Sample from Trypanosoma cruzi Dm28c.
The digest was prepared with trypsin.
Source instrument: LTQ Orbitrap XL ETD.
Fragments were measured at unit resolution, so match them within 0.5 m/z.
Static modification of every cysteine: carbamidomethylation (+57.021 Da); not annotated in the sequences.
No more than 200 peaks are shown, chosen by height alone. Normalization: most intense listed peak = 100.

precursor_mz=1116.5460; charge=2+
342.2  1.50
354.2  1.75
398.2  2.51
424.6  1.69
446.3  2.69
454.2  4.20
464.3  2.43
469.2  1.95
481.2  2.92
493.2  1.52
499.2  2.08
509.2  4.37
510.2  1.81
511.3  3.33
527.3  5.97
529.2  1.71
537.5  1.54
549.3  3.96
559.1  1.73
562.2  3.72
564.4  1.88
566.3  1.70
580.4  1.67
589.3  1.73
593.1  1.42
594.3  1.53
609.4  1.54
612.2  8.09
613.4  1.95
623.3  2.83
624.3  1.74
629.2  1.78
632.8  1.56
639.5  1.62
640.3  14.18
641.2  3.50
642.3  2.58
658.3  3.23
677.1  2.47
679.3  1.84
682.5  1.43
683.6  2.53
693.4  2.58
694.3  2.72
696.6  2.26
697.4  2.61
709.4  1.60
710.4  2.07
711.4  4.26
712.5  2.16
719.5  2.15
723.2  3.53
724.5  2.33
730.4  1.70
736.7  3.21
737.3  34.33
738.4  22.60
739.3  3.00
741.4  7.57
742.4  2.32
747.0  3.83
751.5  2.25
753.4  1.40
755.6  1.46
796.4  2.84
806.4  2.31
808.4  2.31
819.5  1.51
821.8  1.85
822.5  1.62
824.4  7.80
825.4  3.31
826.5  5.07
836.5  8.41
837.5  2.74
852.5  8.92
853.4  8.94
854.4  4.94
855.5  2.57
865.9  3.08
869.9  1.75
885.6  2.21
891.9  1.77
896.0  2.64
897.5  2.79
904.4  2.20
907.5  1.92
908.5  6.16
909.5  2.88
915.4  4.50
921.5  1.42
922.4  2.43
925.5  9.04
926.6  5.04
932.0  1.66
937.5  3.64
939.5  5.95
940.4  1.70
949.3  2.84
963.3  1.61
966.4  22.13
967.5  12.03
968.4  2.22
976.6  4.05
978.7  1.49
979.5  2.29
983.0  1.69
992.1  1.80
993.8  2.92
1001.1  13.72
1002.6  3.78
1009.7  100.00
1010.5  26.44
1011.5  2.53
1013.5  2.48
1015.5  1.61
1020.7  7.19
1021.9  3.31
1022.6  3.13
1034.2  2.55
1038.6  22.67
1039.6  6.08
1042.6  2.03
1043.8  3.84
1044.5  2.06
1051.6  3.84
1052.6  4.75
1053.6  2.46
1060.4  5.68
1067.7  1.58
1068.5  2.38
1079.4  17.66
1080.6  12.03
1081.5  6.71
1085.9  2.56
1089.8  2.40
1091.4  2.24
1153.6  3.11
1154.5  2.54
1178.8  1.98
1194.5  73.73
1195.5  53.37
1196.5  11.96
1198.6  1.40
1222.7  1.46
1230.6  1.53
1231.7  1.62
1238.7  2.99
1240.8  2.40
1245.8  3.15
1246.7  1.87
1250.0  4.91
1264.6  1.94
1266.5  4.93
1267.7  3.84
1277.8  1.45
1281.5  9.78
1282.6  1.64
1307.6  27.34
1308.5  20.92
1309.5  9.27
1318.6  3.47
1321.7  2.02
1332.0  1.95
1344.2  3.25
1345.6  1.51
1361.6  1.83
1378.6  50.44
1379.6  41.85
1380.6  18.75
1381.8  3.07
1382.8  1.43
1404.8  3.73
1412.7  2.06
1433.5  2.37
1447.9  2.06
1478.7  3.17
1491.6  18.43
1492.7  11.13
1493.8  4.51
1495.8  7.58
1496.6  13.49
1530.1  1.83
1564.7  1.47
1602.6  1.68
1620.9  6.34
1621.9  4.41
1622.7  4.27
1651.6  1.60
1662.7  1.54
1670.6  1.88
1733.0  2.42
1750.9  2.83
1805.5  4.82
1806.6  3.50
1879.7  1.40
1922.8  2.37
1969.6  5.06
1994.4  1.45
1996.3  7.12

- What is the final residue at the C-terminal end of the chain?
  The residue is lysine (K).

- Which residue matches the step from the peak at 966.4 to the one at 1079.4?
  Here the gap is 113.0, a match for leucine or isoleucine (L/I) with its residue mass of 113.1.

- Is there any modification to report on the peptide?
  No, none.

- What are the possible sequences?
  ITPDGQEIAIDINDPWSGYK [99%]

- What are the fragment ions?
  y4 454.2, b6 612.2, b6 isotope 613.4, y5-NH3 623.3, y5 640.3, y5 isotope 641.2, b7-H2O 723.2, y6 737.3, b7 741.4, b7 isotope 742.4, b8-H2O 836.5, y7 852.5, a9 897.5, b9-NH3 908.5, b9-NH3 isotope 909.5, b9 925.5, b9 isotope 926.6, y8-NH3 949.3, y8 966.4, y8 isotope 967.5, y18++ 1009.7, b10 1038.6, b10 isotope 1039.6, y9 1079.4, y9 isotope 1080.6, b11 1153.6, b11 isotope 1154.5, y10 1194.5, y10 isotope 1195.5, b12 1266.5, b12 isotope 1267.7, y11 1307.6, y11 isotope 1308.5, y12 1378.6, y12 isotope 1379.6, b14-NH3 1478.7, y13 1491.6, y13 isotope 1492.7, b14 1495.8, y14 1620.9, y14 isotope 1621.9, b18 1922.8

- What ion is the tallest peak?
  mz=1009.7; ion=y18++; description=the last 18 residues (PDGQEIAIDINDPWSGYK), charge 2+

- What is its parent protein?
  Uncharacterized protein (TCDM_02643, V5BQQ6), residues 484 to 503.

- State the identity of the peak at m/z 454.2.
  m/z: 454.2 | Ion: y4 | Description: the last 4 residues (SGYK), charge 1+

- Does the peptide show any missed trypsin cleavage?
  No missed cleavages.